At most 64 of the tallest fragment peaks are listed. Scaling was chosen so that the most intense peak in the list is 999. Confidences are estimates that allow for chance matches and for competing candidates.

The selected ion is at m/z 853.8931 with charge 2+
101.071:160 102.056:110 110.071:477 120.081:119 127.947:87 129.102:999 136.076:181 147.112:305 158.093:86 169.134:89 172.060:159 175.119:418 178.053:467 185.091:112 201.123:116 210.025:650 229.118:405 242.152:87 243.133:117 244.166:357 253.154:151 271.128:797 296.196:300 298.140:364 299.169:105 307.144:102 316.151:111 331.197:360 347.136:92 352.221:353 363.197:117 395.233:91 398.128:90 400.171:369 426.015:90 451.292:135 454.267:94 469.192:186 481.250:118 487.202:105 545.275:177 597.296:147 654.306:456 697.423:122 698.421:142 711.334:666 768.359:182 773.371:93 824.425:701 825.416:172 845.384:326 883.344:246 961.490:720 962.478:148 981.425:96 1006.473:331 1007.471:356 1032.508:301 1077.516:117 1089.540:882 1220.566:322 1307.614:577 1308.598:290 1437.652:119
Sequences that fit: {"(+42.01)-EVESMGAHLNAYSTR": "99%"}
Modifications: acetylation on the N-terminus
Calculated monoisotopic mass: 1705.7730 Da
Matched intensity: 57%
Bonds covered: 12 of 14
Taxon: Homo sapiens
Neutral mass: 1705.772 Da
Peak assignments:
imm E: 102.056
imm H: 110.071
imm Y: 136.076
y1-NH3: 158.093
b1: 172.060
y1: 175.119
internal VE-CO: 201.123
internal VE: 229.118
a2: 243.133
b2: 271.128
internal VES-H2O: 298.140
internal LNA: 299.169
internal VES: 316.151
internal SMGA: 347.136
y3: 363.197
b3: 400.171
b4-H2O: 469.192
y8(2+): 481.250
b4: 487.202
y10(2+): 545.275
y5: 597.296
y12(2+): 654.306
y6: 711.334
y14(2+): 768.359
y7: 824.425
parent-NH3(2+): 845.384
y8: 961.490
y9: 1032.508
y10: 1089.540
y11: 1220.566
y12: 1307.614

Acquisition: Organism of origin: Homo sapiens. Post-mortem brain tissue from a person with dementia was separated by ultracentrifugation into soluble and aggregated (amyloidal plaque) protein fractions to profile their proteomes and protein deamidation. Tryptic peptides of each preparation were fractionated by ERLIC and each fraction analysed by LC-MS/MS. Enzymatic digestion was performed using trypsin. The peptide ions were fragmented by HCD.